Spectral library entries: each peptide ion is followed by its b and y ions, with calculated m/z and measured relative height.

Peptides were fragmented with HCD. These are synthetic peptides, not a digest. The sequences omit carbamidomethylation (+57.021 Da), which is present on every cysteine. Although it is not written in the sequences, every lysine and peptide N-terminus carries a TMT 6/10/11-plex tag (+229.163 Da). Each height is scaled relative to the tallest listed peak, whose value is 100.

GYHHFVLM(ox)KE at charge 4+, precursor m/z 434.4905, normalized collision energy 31
148.060 17 y(1)
287.192 1 b(1)
294.161 2 b(3) 2+
362.690 50 b(4) 2+
383.223 1 y(4) 2+
436.224 73 b(5) 2+
450.255 8 b(2)
485.758 100 b(6) 2+
505.318 40 y(2)
529.967 9 b(9) 3+
542.300 45 b(7) 2+
587.314 32 b(3)
615.818 6 b(8) 2+
652.354 4 y(3)
724.373 5 b(4)

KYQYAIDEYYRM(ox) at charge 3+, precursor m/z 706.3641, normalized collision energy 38
166.053 8 y(1)
294.218 20 b(1) 2+
322.154 1 y(2)
375.749 20 b(2) 2+
439.779 75 b(3) 2+
485.218 1 y(3)
521.310 53 b(4) 2+
556.829 65 b(5) 2+
587.428 10 b(1)
613.371 21 b(6) 2+
648.281 2 y(4)
670.884 100 b(7) 2+
735.406 61 b(8) 2+
750.491 4 b(2)
777.324 4 y(5)
816.937 14 b(9) 2+
878.550 4 b(3)
892.351 3 y(6)
898.469 5 b(10) 2+
1005.435 1 y(7)
1041.613 4 b(4)
1076.472 1 y(8)
1112.651 4 b(5)
1340.761 2 b(7)

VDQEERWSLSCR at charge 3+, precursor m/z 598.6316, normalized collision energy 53
175.119 60 y(1)
268.136 2 y(4) 2+
329.239 34 b(1)
335.150 12 y(2)
422.182 18 y(3)
444.266 100 b(2)
493.759 6 b(6) 2+
535.266 11 y(4)
572.324 23 b(3)
622.298 22 y(5)
630.315 2 b(8) 2+
701.367 13 b(4)
808.377 9 y(6)
830.409 6 b(5)

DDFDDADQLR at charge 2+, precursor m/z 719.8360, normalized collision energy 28
175.119 38 y(1)
288.203 8 y(2)
345.197 22 b(1)
416.262 100 y(3)
460.224 51 b(2)
602.326 77 y(5)
607.292 6 b(3)
717.353 45 y(6)
722.319 63 b(4)
837.346 72 b(5)
908.383 18 b(6)
979.448 30 y(8)
1023.410 76 b(7)
1094.475 14 y(9)
1151.469 18 b(8)
1264.553 11 b(9)